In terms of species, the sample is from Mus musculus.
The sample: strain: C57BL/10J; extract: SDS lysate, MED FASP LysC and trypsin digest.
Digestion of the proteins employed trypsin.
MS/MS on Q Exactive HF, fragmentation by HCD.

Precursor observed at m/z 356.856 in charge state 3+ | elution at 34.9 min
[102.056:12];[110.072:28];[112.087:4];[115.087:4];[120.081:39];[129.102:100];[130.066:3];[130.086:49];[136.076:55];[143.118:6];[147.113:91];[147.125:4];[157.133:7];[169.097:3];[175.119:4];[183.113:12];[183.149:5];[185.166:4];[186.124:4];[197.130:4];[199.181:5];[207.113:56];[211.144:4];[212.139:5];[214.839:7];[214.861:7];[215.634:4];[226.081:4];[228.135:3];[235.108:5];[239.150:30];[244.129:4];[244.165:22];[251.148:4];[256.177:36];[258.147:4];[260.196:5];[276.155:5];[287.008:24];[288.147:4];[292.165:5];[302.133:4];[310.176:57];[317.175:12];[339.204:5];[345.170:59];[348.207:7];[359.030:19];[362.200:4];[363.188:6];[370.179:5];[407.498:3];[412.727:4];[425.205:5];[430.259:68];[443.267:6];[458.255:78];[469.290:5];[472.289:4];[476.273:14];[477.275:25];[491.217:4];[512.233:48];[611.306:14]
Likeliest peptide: RMGIVSDYK (99%)
PTMs: none
Calculated monoisotopic mass: 1067.5434 Da
Matched intensity: 57%
Protein match: Ubiquitin-like modifier-activating enzyme 5 (Uba5, Q8VE47)
Residues: 59-67
Protein's organism: Mus musculus
Order taken from the database: R1-M2
Peaks accounted for: 147.113 is y1; 310.176 is y2; 425.205 is y3; 512.233 is y4; 611.306 is y5; 288.147 is b2; 345.170 is b3; 458.255 is b4; 129.102 is y1-H2O; 130.086 is y1-NH3; 292.165 is y2-H2O; 317.175 is a3; 430.259 is a4; 302.133 is VSD internal; 112.087 is immonium R-NH3; 136.076 is immonium Y